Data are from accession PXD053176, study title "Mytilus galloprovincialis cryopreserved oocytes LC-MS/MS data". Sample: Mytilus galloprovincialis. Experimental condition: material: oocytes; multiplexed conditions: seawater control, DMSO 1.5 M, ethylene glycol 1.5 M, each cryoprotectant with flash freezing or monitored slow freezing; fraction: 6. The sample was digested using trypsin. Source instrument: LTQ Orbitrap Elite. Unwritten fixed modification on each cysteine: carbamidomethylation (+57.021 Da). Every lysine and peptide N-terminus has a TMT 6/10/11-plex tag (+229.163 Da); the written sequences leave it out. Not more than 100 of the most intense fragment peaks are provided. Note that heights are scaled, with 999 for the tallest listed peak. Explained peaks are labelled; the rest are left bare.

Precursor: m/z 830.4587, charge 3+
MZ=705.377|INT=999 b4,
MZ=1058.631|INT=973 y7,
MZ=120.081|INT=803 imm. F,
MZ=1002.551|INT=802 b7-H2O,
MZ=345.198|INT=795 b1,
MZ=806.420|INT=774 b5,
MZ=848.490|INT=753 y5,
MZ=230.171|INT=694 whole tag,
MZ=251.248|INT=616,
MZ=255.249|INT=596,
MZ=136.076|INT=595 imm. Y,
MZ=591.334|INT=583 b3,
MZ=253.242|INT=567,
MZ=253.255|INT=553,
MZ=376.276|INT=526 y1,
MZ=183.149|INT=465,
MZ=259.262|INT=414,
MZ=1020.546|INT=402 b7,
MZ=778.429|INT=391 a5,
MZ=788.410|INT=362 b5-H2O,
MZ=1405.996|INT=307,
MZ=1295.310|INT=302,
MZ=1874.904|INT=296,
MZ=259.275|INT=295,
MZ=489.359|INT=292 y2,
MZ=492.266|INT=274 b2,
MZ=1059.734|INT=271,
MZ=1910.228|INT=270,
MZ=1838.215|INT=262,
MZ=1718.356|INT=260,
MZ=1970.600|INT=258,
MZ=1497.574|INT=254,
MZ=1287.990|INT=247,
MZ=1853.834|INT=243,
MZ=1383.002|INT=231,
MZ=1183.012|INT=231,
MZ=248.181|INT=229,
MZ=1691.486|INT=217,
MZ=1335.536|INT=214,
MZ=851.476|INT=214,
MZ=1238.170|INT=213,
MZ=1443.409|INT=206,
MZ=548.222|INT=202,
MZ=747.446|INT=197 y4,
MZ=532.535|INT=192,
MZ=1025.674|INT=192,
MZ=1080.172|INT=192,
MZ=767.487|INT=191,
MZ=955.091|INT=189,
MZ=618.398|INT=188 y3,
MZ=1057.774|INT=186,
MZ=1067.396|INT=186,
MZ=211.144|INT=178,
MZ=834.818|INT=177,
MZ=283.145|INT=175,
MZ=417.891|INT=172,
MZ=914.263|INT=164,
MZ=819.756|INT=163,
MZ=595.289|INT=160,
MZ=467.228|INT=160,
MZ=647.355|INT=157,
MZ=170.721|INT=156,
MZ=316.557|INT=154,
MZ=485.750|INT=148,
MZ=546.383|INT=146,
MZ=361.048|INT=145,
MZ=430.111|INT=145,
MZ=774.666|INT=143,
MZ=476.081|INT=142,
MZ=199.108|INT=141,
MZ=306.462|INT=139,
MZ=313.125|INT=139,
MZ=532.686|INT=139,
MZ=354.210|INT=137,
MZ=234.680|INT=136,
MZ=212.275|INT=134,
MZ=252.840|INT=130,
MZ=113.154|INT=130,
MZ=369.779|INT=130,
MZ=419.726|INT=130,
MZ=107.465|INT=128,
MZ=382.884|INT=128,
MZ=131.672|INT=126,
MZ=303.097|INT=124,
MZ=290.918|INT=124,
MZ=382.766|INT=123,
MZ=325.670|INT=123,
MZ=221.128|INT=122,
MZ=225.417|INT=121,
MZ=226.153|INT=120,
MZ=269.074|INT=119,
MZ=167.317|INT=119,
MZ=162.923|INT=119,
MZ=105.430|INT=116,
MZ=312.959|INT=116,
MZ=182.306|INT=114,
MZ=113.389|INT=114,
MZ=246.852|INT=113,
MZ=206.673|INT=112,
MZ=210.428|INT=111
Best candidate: N(+0.98)FVNTLTFYTPITEELK
Assignment confidence: 0.99
Next best: none close
Formula: C111[13C]8H183N21[15N]2O34; Monoisotopic mass: 2488.3507 Da; Precursor mass error: +1.4 ppm; Intensity explained: 39%; Backbone bonds with an ion: 12 of 16; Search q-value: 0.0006; Precursor neutral mass: 2488.354 Da; Residues whose order the peaks leave open: L6-T7, F8-T10, P11-I12